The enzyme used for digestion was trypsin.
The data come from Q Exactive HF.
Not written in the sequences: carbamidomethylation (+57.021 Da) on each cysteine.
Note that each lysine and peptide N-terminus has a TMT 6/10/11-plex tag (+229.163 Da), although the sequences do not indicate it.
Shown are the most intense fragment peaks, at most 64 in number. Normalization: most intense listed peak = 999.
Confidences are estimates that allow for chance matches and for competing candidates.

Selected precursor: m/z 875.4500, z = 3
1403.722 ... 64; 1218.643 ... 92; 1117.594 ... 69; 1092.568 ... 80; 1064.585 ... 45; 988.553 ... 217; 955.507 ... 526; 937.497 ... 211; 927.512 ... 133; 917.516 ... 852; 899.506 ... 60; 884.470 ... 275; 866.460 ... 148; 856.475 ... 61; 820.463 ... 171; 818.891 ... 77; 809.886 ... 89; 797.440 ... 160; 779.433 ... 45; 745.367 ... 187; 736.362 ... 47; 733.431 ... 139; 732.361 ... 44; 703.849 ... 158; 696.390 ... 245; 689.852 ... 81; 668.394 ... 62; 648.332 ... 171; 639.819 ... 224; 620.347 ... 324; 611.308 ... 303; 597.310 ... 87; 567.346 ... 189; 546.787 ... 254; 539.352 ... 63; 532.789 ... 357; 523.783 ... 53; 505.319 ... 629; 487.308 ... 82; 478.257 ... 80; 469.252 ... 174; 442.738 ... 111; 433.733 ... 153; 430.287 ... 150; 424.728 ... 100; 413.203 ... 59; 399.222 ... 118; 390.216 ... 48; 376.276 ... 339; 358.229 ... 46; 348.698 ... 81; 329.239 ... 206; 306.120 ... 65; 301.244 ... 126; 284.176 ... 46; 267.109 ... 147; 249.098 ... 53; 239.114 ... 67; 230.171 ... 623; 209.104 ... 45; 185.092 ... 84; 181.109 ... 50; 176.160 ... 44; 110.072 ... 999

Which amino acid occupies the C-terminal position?
Lysine, symbol K.

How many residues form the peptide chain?
Peptide length = 20 residues.

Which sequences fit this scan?
VTHETSAHEGQTEAPSIDEK
ID confidence: high

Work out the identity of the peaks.
immonium H (110.072); int(AH-CO) (181.109); int(PS) (185.092); int(AH) (209.104); whole tag (230.171); int(TH) (239.114); int(HE-H2O) (249.098); int(HE) (267.109); b3++ (284.176); a1+ (301.244); b1+ (329.239); b4++ (348.698); y1+ (376.276); b5-H2O++ (390.216); b5++ (399.222); int(PSID) (413.203); b2+ (430.287); b6-H2O++ (433.733); b6++ (442.738); b7-H2O++ (469.252); b7++ (478.257); y2-H2O+ (487.308); y2+ (505.319); a3+ (539.352); b8++ (546.787); b3+ (567.346); b9++ (611.308); y3+ (620.347); b10++ (639.819); a4+ (668.394); b4+ (696.390); b11++ (703.849); y4+ (733.431); b12-H2O++ (745.367); b5-H2O+ (779.433); b5+ (797.440); b13-H2O++ (809.886); b13++ (818.891); y5+ (820.463); a6+ (856.475); b6-H2O+ (866.460); b6+ (884.470); y6-H2O+ (899.506); y6+ (917.516); a7+ (927.512); b7-H2O+ (937.497); b7+ (955.507); y7+ (988.553); b8+ (1092.568); y8+ (1117.594); y9+ (1218.643); y11+ (1403.722)

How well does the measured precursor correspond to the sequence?
The calculated m/z equals 875.4450; accordingly, the error equals +5.7 ppm.